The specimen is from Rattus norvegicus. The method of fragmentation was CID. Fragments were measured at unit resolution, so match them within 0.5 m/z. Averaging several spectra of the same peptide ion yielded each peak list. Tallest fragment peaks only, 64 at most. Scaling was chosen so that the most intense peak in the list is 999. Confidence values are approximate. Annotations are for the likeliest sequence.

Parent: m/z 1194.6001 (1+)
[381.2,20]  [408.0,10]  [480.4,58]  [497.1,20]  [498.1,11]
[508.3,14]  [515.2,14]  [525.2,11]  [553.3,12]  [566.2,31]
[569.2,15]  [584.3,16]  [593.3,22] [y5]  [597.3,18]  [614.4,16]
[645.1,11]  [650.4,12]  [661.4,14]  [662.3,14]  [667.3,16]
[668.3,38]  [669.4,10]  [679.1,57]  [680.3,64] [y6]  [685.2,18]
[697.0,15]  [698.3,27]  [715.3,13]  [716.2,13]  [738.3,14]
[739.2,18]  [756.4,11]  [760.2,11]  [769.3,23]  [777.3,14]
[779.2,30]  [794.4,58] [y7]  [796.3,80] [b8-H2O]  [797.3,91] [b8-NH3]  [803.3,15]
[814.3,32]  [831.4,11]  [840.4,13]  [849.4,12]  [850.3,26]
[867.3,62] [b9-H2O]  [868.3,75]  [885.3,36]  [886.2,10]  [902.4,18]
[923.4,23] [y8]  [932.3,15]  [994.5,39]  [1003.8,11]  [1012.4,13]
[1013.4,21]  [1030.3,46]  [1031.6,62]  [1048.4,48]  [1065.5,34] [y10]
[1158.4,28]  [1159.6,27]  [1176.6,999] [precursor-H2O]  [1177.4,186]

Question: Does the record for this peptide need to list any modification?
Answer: No, there is none to report.

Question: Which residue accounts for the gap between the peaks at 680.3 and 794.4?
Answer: Difference 114.1, in line with asparagine (N) (residue mass 114.0).

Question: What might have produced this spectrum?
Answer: EAAENSLVAYK, confident, 99%

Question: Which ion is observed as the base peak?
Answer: At m/z 1176.6: precursor-H2O, corresponding to the whole peptide after loss of water.

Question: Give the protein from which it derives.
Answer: 14-3-3 protein epsilon (Ywhae, P62260), residues 143 to 153.

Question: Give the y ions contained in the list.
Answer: y5, y6, y7, y8 and y10.

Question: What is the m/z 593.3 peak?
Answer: m/z 593.3 corresponds to y5, i.e. the last 5 residues (LVAYK), charge 1+.